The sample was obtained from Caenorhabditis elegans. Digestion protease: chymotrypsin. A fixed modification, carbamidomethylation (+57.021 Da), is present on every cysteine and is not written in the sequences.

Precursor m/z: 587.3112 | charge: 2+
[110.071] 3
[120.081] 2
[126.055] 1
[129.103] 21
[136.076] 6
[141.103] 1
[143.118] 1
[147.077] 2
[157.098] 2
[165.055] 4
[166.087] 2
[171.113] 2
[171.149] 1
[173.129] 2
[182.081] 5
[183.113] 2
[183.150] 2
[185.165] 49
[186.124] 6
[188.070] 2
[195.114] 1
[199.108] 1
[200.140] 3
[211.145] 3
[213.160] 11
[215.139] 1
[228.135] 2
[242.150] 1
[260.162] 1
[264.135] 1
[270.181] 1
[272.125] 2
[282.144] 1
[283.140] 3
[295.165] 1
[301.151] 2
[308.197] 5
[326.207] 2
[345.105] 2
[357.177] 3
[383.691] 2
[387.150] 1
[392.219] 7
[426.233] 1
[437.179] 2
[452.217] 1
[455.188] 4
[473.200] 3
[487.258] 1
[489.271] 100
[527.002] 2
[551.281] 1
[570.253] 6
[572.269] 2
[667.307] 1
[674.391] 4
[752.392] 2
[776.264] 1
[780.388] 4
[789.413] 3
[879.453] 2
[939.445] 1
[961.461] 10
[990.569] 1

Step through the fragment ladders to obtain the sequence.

The 2+ precursor ion, m/z 587.3112, has neutral mass 1172.608 Da.

y series read C-terminus first; origin at water plus a proton (19.018):
y1 182.081: +163.063 = Y
y2 295.165: +113.084 = L/I
y3 392.219: +97.054 = P
y4 489.271: +97.052 = P
y6 674.391: +185.120 = possibly G + K
y7 789.413: +115.022 = D
y9 961.461: +172.048 = possibly D + G
MH+ exceeds the last y ion by 212.15, corresponding to possibly L/I + V

With a proton (1.007) as the starting point, the b ladder from the N-terminus reads:
b2 213.160: +212.153 = possibly L/I + V
b3 270.181: +57.021 = G
b 879.453: +609.272 = a gap of unknown composition
Taking water and the last b ion from MH+ leaves 276.15 = possibly L/I + Y

Across the two ladders, b 270.181 to the complement of y 789.413: 115.03 = D

These steps get as far as <gap 212.153>GDD<gap 185.120>PPLY, leaving the gaps open. Any L could be I.

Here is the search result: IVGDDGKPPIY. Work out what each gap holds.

Gap 212.153 -> IV (212.152)
Gap 185.120 -> GK (185.116)
Its calculated mass is 1172.608 Da, and the precursor gives 1172.608.

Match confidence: 0.99
Matched peaks: 129.10 VG-CO internal | 136.08 Imm-Y | 157.10 VG internal | 182.08 y1 | 183.15 PI-CO internal | 185.17 a2 | 186.12 GK internal | 195.11 PP internal | 211.15 PI internal | 213.16 b2 | 270.18 b3 | 272.13 VGD internal | 295.17 y2 | 301.15 DGK internal | 308.20 PPI internal | 345.11 GDDG internal | 387.15 VGDD internal | 392.22 y3 | 489.27 y4 | 674.39 y6 | 789.41 y7 | 879.45 b9 | 961.46 y9